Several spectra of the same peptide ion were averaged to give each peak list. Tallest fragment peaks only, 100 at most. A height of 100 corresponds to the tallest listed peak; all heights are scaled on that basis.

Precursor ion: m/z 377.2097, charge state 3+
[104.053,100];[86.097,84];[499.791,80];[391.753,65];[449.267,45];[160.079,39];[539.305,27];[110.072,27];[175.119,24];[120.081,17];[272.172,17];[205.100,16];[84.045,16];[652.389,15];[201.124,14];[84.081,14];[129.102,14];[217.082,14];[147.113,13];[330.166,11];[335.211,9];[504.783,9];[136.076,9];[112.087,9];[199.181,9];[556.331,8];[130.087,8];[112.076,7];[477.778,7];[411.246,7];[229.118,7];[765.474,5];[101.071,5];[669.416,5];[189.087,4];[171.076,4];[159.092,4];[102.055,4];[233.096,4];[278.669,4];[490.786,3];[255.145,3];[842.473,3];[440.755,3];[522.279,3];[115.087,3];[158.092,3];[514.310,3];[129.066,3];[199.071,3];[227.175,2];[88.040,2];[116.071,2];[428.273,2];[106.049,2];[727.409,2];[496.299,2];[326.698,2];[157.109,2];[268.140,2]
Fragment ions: {"imm(Q-NH3)": 84.05, "imm(L/I)": 86.10, "imm(D)": 88.04, "imm(Q)": 101.07, "imm(M)": 104.05, "imm(R-NH3)": 112.09, "y(1)-H2O+": 157.11, "y(1)-NH3+": 158.09, "y(1)+": 175.12, "TD-CO internal": 189.09, "TD-H2O internal": 199.07, "LI-CO internal": 199.18, "DL-CO internal": 201.12, "a(2)+": 205.10, "TD internal": 217.08, "LI internal": 227.18, "DL internal": 229.12, "b(2)+": 233.10, "y(2)-NH3+": 255.15, "y(2)+": 272.17, "y(4)++": 278.67, "y(5)-NH3++": 326.70, "TDL internal": 330.17, "y(5)++": 335.21, "y(6)++": 391.75, "y(3)-NH3+": 411.25, "y(3)+": 428.27, "y(7)-NH3++": 440.76, "y(7)++": 449.27, "y(8)-H2O++": 490.79, "y(8)++": 499.79, "y(4)-NH3+": 539.31, "y(4)+": 556.33, "y(5)-NH3+": 652.39, "y(5)+": 669.42, "y(6)-NH3+": 765.47}
Candidates: {"MTDLIQRPR": "99%"}
Chemical formula: C47H84N16O14S
Calculated mass: 1128.6074 Da
Share of listed intensity explained: 76%
From protein: Delta-aminolevulinic acid dehydratase (hemB, P0ACB2)
Protein positions: 1-9
Order not shown by the fragments: none

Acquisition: The sample derives from Escherichia coli. Fragmentation = HCD.